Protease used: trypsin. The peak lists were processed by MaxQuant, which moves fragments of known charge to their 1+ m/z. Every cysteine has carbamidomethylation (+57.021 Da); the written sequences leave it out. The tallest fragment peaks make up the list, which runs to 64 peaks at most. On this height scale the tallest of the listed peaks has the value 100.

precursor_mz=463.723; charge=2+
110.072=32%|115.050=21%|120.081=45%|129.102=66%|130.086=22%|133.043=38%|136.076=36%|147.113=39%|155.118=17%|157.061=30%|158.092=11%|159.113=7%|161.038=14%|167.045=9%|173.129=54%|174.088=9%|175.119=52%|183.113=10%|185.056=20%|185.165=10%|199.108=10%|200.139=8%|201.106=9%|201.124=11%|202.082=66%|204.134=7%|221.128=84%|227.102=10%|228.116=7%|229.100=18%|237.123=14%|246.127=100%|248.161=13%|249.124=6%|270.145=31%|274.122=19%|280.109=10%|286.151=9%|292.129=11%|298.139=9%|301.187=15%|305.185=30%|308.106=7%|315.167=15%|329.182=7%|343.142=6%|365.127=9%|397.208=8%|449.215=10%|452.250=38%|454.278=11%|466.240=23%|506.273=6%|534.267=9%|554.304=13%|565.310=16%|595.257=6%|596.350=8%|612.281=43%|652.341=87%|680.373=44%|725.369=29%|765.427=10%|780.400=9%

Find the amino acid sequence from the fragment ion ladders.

Precursor: m/z 463.723; charge: 2+; neutral mass: 925.431 Da.

Reading from the C-terminal end, the y series starts at water plus a proton (19.018):
y1 147.113: +128.095 = K
y2 248.161: +101.048 = T
y3 305.185: +57.024 = G
y4 452.250: +147.065 = F
y5 612.281: +160.031 = C(+57.02)
y6 725.369: +113.088 = L/I
Last y ion to whole peptide (MH+): 201.07 = perhaps N + S (order unknown)

Reading the b ions from the N-terminus, with a proton (1.007) as the start:
b2 202.082: +201.075 = perhaps N + S (order unknown)
b3 315.167: +113.085 = L/I

Putting the steps together: [201.075]LCFGTK. This is not a full sequence. I and L are not distinguished.

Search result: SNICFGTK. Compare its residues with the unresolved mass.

201.075 Da is SN, whose residues add up to 201.075.
The peptide's calculated mass is 925.433 Da.

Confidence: 0.99
Peak assignments: 120.081: Imm-F | 129.102: y1-H2O | 130.086: y1-NH3 | 133.043: Imm-C(cam) | 147.113: y1 | 174.088: a2 | 185.056: b2-NH3 | 202.082: b2 | 248.161: y2 | 298.139: b3-NH3 | 305.185: y3 | 315.167: b3 | 365.127: int(CFG) | 452.250: y4 | 595.257: y5-NH3 | 612.281: y5 | 725.369: y6